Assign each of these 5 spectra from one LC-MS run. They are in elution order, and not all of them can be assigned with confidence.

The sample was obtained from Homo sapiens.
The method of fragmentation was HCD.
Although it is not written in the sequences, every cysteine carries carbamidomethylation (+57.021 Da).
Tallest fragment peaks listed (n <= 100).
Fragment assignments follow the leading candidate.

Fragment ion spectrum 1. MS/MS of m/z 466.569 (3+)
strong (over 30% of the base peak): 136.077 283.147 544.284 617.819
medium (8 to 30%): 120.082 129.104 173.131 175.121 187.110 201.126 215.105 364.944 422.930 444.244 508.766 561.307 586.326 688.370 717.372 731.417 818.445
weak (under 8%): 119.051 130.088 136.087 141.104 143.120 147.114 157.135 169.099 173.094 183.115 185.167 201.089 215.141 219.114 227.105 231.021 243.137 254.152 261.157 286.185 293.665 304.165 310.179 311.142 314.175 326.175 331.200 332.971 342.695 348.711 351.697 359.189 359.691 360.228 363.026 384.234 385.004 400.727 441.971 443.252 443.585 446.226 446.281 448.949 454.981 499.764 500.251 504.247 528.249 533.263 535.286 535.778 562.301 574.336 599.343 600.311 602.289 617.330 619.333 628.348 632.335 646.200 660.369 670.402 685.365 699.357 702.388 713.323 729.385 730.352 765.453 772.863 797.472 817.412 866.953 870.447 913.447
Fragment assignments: 544.28 = y10++ | 136.08 = imm Y | 617.82 = y11++ | 283.15 = a2 | 120.08 = imm F | 508.77 = y9++ | 444.24 = y8++ | 201.13 = y2-NH3 | 129.10 = y1-H2O | 311.14 = b2 | 147.11 = y1 | 130.09 = y1-NH3 | 870.45 = y8-NH3 | 342.70 = y6-NH3++ | 201.09 = int. AE | 499.76 = y9-H2O++ | 699.36 = precursor++ | 173.09 = int. AE-CO | 500.25 = y9-NH3++ | 219.11 = int. FA
Match: YFAEDAVRNNAK
P(correct): 0.90
Close rivals: n/a

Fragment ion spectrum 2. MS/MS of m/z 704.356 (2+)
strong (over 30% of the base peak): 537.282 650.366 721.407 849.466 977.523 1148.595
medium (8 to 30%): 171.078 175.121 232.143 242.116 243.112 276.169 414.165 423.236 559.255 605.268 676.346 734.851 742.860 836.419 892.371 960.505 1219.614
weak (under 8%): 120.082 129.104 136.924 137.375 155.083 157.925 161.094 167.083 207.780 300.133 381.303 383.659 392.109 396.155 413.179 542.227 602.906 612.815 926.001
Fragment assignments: 721.41 = y6 | 849.47 = y7 | 537.28 = y4 | 650.37 = y5 | 977.52 = y8 | 1148.60 = y10 | 960.51 = y8-NH3 | 242.12 = b3-H2O | 175.12 = y1 | 1219.61 = y11 | 423.24 = y3 | 171.08 = b2-H2O | 276.17 = y2 | 414.17 = b5-NH3 | 559.26 = b6 | 243.11 = int. NQ | 413.18 = b5-H2O | 300.13 = int. GNQ | 161.09 = a2 | 542.23 = b6-NH3 | 120.08 = imm F
Match: TSAGNQQALNFTR
P(correct): 0.99
Close rivals: n/a

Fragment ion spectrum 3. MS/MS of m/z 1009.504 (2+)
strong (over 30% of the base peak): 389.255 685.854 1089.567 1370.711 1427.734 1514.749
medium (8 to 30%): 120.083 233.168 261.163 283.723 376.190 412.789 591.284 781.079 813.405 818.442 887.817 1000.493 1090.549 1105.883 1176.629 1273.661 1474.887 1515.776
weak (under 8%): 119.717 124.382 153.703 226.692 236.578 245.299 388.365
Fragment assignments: 1370.71 = y13 | 685.85 = y13++ | 1427.73 = y14 | 1514.75 = y15 | 1089.57 = y10 | 1273.66 = y12 | 376.19 = b3 | 591.28 = b5 | 1176.63 = y11 | 1000.49 = precursor-H2O++ | 261.16 = b2 | 813.41 = y16-NH3++ | 233.17 = a2 | 120.08 = imm F
Match: FLDQSGPPSGDVN(+0.98)SLDKKL
P(correct): 0.90
Close rivals: n/a

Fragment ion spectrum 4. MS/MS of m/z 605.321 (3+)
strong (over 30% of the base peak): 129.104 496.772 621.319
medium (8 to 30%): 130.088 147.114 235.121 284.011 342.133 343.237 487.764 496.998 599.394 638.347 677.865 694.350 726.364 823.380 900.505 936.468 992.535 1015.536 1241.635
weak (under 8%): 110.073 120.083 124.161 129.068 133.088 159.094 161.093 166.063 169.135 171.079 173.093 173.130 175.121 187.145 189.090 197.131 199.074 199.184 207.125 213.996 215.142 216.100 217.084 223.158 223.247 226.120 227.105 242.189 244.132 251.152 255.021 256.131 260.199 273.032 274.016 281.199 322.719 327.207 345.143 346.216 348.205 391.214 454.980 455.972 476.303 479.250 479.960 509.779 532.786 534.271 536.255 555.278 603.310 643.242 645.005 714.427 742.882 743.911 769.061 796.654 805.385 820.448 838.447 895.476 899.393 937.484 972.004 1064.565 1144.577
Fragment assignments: 129.10 = y1-H2O | 147.11 = y1 | 487.76 = b9-NH3++ | 130.09 = y1-NH3 | 1064.57 = y10 | 532.79 = y10++ | 242.19 = y2-H2O | 120.08 = imm F | 260.20 = y2
Match: MKMLVFAGIQ(+0.98)SPSYLK
P(correct): 0.50
Close rivals: MKMLVFAGIQSPSYLK picked at isotope +1 [0.10]
Deamidation and a 13C precursor both add about 1 Da.

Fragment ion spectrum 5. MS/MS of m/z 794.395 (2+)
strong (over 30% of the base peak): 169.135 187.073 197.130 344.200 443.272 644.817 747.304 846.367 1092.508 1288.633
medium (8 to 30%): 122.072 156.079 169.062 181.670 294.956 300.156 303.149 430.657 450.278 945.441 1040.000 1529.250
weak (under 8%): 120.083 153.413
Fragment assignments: 1092.51 = y9 | 846.37 = y7 | 747.30 = y6 | 169.14 = int. PV-CO | 1288.63 = y11 | 197.13 = int. PV | 344.20 = int. PVF | 187.07 = b2 | 644.82 = y11++ | 443.27 = int. PVFV | 303.15 = y2 | 156.08 = y1 | 945.44 = y8 | 300.16 = b3 | 169.06 = b2-H2O | 120.08 = imm F
Match: EGLPVFVVAEEDFH
P(correct): 0.99
Close rivals: n/a